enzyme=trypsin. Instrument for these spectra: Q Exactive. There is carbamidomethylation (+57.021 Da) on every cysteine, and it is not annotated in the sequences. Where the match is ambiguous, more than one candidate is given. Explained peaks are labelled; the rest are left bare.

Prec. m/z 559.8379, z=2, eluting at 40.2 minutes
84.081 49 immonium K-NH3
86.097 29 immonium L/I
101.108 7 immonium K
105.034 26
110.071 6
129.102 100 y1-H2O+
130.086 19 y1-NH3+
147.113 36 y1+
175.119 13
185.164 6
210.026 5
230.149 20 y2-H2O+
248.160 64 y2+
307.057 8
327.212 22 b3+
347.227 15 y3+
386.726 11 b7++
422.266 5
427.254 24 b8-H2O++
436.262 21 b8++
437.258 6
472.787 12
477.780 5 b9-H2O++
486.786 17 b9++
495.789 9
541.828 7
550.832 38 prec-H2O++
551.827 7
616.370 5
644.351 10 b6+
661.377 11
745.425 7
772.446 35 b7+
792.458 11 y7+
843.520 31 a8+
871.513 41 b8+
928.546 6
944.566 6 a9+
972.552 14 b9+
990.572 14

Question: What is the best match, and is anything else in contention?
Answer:
* IGRPGYKVTK (prob. 99%)

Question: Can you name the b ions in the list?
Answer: b3, b6, b7, b8 and b9.

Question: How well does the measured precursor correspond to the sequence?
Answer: Calculation gives m/z 559.8377, hence an error of +0.4 ppm.